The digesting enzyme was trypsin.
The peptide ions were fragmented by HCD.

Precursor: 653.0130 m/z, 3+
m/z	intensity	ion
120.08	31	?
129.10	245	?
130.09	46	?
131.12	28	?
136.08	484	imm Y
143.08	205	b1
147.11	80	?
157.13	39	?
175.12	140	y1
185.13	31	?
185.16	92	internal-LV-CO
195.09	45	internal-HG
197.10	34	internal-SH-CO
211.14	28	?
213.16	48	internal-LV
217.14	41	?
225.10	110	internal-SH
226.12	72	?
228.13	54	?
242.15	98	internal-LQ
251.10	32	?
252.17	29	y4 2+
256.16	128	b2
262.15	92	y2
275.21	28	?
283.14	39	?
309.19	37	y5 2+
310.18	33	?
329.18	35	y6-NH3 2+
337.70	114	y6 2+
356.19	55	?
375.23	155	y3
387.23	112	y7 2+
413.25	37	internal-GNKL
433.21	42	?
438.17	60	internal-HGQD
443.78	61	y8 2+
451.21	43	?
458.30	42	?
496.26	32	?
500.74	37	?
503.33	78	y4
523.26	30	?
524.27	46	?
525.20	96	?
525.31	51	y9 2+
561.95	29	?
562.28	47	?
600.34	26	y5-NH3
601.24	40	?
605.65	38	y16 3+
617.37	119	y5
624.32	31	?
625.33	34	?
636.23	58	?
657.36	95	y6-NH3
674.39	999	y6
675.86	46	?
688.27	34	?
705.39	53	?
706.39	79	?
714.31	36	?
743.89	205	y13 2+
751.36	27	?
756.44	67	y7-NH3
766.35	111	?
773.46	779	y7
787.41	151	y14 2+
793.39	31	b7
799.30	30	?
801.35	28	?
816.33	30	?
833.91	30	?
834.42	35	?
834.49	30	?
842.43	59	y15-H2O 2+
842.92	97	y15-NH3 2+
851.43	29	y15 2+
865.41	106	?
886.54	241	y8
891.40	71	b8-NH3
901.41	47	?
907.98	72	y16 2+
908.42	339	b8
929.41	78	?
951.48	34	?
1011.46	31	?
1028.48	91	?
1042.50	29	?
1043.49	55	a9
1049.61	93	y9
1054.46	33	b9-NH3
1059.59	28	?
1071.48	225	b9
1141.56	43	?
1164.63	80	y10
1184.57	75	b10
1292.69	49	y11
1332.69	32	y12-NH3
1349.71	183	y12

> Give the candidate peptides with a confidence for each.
{"(+43.01)-VLQSHGQDYLVGNKLSR": "very strong"}